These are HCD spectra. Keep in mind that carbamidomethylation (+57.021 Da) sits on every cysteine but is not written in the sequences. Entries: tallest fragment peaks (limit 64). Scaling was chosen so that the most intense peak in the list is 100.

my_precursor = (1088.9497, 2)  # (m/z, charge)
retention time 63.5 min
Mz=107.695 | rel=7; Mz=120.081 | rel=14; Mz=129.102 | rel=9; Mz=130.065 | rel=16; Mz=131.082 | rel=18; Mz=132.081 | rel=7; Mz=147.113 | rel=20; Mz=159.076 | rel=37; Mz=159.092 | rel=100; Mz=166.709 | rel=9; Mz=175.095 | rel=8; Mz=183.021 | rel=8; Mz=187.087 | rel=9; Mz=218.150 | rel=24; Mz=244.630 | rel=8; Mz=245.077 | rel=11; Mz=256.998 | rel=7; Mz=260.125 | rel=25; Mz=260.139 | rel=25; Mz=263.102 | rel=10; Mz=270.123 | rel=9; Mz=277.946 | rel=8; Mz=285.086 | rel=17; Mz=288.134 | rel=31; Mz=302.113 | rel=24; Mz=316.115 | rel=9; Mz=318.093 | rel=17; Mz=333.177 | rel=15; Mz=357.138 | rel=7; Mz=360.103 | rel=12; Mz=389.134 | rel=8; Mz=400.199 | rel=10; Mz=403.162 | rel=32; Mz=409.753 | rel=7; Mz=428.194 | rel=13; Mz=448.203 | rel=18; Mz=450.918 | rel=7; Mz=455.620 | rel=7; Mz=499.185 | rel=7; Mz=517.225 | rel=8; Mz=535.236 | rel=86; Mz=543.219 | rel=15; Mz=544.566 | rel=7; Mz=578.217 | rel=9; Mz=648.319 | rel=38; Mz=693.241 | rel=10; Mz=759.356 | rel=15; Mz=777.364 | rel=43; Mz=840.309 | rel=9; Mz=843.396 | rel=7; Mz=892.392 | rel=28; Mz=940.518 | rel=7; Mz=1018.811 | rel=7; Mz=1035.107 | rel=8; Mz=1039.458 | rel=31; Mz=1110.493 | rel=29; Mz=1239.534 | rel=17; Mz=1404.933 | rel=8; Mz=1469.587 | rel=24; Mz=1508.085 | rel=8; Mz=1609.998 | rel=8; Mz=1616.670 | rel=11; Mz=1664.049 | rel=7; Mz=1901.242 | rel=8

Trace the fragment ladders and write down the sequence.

Charge 2+ and m/z 1088.9497 put the neutral mass of the precursor at 2175.885 Da.

y series, read from the C-terminus, starting from water plus a proton (19.018):
y1 147.113: +128.095 = K
y2 218.150: +71.037 = A
y3 333.177: +115.027 = D
y4 448.203: +115.026 = D
y5 535.236: +87.033 = S
y6 648.319: +113.083 = L/I
y7 777.364: +129.045 = E
y8 892.392: +115.028 = D
y9 1039.458: +147.066 = F
y10 1110.493: +71.035 = A
y11 1239.534: +129.041 = E
y13 1469.587: +230.053 = tentatively D + D
y14 1616.670: +147.083 = F
Taking the last y ion from MH+ leaves 560.22 = an unread stretch

b series read N-terminus first; origin at a proton (1.007):
b2 159.076: +158.069 = perhaps A + S, or G + T (order unknown)
b3 260.125: +101.049 = T

Between the cleavages of b 260.125 and y 1616.670, by the precursor mass: 301.10 = perhaps D + W (order unknown)

These steps get as far as [158.069]T[301.10]F[230.053]EAFDELSDDAK, leaving the gaps open. Mass does not tell L from I, so L stands for either.

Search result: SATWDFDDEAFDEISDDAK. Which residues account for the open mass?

SA weighs 158.069, for the gap of 158.069.
WD weighs 301.106, for the gap of 301.10.
DD weighs 230.054, for the gap of 230.053.
Total: 2175.876 Da calculated, 2175.885 Da from the precursor.

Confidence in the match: 0.99
Peaks accounted for: 147.113 [y1 +K], 218.150 [y2 +A], 333.177 [y3 +D], 448.203 [y4 +D], 535.236 [y5 +S], 648.319 [y6 +I], 777.364 [y7 +E], 892.392 [y8 +D], 1039.458 [y9 +F], 1110.493 [y10 +A], 1239.534 [y11 +E], 1469.587 [y13 +DD], 1616.670 [y14 +F], 159.076 [b2 +SA], 260.125 [b3 +T], 129.102 [y1-H2O], 517.225 [y5-H2O], 759.356 [y7-H2O], 428.194 [b4-H2O], 543.219 [b5-H2O], 131.082 [a2], 245.077 [DE internal], 260.139 [TW-CO internal], 263.102 [DF internal], 270.123 [TW-H2O internal], 288.134 [TW internal], 302.113 [WD internal], 316.115 [DEA internal], 318.093 [SDD internal], 360.103 [DDE internal], 403.162 [TWD internal], 120.081 [imm F], 159.092 [imm W]